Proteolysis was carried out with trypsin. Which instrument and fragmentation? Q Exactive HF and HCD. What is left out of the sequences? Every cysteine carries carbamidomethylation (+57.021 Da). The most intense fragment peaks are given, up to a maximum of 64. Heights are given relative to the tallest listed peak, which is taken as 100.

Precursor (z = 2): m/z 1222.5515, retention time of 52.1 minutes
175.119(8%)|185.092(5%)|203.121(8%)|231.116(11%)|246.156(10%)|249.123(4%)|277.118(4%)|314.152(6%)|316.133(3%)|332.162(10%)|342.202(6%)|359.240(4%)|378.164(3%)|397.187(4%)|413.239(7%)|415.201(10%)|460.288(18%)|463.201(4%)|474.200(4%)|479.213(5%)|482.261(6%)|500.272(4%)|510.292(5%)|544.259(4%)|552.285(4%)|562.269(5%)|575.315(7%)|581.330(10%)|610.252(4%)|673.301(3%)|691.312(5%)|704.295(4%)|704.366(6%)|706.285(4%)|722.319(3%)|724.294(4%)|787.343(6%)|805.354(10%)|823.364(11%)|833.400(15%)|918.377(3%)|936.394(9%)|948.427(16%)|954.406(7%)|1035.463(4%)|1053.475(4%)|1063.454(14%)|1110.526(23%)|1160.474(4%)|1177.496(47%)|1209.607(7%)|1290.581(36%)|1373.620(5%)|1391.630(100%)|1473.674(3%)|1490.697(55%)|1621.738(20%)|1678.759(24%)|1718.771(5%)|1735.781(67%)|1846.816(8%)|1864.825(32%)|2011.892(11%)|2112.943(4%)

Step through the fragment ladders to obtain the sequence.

Precursor: m/z 1222.5515; charge: 2+; neutral mass: 2443.088 Da.

Starting from water plus a proton (19.018), the y series reads from the C-terminus:
y1 175.119: +156.101 = R
y2 246.156: +71.037 = A
y3 359.240: +113.084 = L/I
y4 460.288: +101.048 = T
y5 575.315: +115.027 = D
y7 833.400: +258.085 = a gap consistent with E + E
y8 948.427: +115.027 = D
y9 1063.454: +115.027 = D
y10 1177.496: +114.042 = N
y11 1290.581: +113.085 = L/I
y12 1391.630: +101.049 = T
y13 1490.697: +99.067 = V
y14 1621.738: +131.041 = M
y15 1678.759: +57.021 = G
y16 1735.781: +57.022 = G
y17 1864.825: +129.044 = E
y18 2011.892: +147.067 = F
y19 2112.943: +101.051 = T
Beyond the last y ion, up to the whole peptide (MH+): 331.15 = a gap, not read here

b series, N-terminal residue first, counted from a proton (1.007):
b2 231.116: +230.109 = a gap that may be E + T, or M + V (this step gives no order)
b3 332.162: +101.046 = T
b? 823.364: +491.202 = a gap, not read here
b? 954.406: +131.042 = M
b? 1053.475: +99.069 = V

Reading, N- to C-terminus: (230.109 Da)TTFEGGMVTLNDD(258.085 Da)DTLAR (unresolved stretches are given as masses). Leu and Ile weigh the same, so both are written L.

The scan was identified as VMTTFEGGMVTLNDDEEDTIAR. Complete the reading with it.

230.109 Da is VM, whose residues add up to 230.109.
258.085 Da is EE, whose residues add up to 258.085.
Total: 2443.088 Da calculated, 2443.088 Da from the precursor.

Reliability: confident, 99%
Matched peaks:
mz,ion
1391.63,y12
1735.78,y16
1490.70,y13
1177.50,y10
1290.58,y11
1864.83,y17
1678.76,y15
1621.74,y14
460.29,y4
948.43,y8
833.40,y7
1063.45,y9
231.12,b2
2011.89,y18
823.36,b8
332.16,b3
415.20,b4-H2O
246.16,y2
805.35,b8-H2O
936.39,b9-H2O
175.12,y1
203.12,a2
1846.82,y17-H2O
954.41,b9
575.32,y5
314.15,b3-H2O
562.27,b5-H2O
1373.62,y12-H2O
479.21,internal TTFE
691.31,b6-H2O
2112.94,y19
359.24,y3
1160.47,y10-NH3
249.12,internal TF
1035.46,b10-H2O
277.12,internal FE
1053.48,b10
1473.67,y13-NH3
378.16,internal TFE